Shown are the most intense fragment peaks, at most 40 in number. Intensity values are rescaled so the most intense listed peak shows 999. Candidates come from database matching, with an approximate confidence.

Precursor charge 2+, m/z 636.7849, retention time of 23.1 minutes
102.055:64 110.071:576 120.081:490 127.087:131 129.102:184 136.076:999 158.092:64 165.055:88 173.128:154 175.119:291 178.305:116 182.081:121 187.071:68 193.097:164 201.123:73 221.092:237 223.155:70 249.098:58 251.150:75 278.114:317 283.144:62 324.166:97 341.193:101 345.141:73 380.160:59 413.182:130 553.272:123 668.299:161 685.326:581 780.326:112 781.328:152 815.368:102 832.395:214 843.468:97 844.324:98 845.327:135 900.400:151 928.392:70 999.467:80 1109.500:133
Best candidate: YGGYFPSRPDN
Chance of being right: 99%
Modifications: none
Formula: C58H77N15O18
Precursor mass error: -1.5 ppm
Matched intensity: 52%
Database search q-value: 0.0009
Neutral mass: 1271.555 Da
Order not fixed by the main ion series: P6-R8, P9-N11
Fragment matches: [(345.141, "y3"), (685.326, "y6"), (832.395, "y7"), (1109.500, "y10"), (221.092, "b2"), (278.114, "b3"), (668.299, "y6-17"), (815.368, "y7-17"), (193.097, "a2"), (341.193, "internal-PSR"), (553.272, "internal-PSRPD"), (120.081, "immonium F"), (136.076, "immonium Y")]

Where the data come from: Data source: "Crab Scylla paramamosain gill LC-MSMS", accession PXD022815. The sample was prepared from Scylla paramamosain. The digesting enzyme was trypsin. Tandem mass spectra were obtained on Orbitrap Fusion Lumos by means of HCD fragmentation.